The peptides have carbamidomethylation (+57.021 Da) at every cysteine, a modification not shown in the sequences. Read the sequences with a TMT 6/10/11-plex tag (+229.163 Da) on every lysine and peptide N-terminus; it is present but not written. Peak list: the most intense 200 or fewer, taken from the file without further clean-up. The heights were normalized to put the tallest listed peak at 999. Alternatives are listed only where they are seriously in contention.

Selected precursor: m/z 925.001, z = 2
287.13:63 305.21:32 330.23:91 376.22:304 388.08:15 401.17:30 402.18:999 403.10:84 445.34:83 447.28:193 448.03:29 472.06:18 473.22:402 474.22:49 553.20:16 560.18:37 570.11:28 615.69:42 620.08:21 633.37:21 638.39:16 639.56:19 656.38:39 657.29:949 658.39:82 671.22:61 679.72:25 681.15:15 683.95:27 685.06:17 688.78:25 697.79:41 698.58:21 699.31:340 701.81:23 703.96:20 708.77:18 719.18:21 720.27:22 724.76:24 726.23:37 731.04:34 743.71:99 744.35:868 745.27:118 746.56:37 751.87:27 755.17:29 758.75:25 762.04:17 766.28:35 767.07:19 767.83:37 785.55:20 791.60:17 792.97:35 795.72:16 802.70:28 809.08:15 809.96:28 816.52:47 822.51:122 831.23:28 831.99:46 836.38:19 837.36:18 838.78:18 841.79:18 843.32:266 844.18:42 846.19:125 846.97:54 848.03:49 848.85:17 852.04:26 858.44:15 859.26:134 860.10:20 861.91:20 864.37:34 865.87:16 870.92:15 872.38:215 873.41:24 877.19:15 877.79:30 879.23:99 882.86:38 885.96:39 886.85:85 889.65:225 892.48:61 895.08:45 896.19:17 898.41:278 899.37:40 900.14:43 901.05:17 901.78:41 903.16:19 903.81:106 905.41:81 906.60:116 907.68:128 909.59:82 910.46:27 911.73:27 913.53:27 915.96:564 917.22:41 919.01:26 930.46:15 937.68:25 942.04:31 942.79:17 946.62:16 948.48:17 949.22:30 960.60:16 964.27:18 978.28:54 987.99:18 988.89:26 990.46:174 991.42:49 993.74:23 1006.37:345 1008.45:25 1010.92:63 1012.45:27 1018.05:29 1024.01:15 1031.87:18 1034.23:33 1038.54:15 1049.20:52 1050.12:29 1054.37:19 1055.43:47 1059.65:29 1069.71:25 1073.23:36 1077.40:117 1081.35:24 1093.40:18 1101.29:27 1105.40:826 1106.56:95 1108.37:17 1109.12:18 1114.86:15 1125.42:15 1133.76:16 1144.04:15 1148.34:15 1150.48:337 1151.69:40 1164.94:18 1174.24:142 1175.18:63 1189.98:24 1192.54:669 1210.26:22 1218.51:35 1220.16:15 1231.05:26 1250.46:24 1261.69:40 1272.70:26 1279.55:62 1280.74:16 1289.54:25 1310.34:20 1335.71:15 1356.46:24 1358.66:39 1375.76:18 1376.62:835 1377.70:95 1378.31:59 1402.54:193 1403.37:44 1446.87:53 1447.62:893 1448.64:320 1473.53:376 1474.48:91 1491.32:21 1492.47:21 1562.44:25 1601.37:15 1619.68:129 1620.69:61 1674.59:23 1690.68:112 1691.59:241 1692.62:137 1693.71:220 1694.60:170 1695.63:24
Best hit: GDAPECFVSPLAK
ID confidence: very strong, 99%
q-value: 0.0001 | Protein match: Monofunctional C1-tetrahydrofolate synthase, mitochondrial (Mthfd1l, Q3V3R1) | Position in protein: 192-204 | Organism: Mus musculus | Stretches of unproven order: none
What each peak is: 376.22 [y1] | 447.28 [y2] | 560.18 [y3] | 657.29 [y4] | 744.35 [y5] | 843.32 [y6] | 990.46 [y7] | 1150.48 [y8] | 1279.55 [y9] | 1376.62 [y10] | 1447.62 [y11] | 287.13 [b1] | 402.18 [b2] | 473.22 [b3] | 570.11 [b4] | 699.31 [b5] | 859.26 [b6] | 1006.37 [b7] | 1105.40 [b8] | 1192.54 [b9] | 1289.54 [b10] | 1402.54 [b11] | 1473.53 [b12] | 1358.66 [y10-H2O] | 445.34 [a3] | 671.22 [a5] | 1077.40 [a8] | 915.96 [p-H2O 2+] | 403.10 [b2 M+1] | 474.22 [b3 M+1] | 658.39 [y4 M+1] | 745.27 [y5 M+1] | 844.18 [y6 M+1] | 860.10 [b6 M+1] | 991.42 [y7 M+1] | 1106.56 [b8 M+1] | 1280.74 [y9 M+1] | 1377.70 [y10 M+1] | 1403.37 [b11 M+1] | 1448.64 [y11 M+1] | 1474.48 [b12 M+1]

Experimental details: Material from Mus musculus was analysed. Digestion was done with trypsin. The spectra were recorded with CID fragmentation. Fragments were measured at unit resolution, so match them within 0.5 m/z.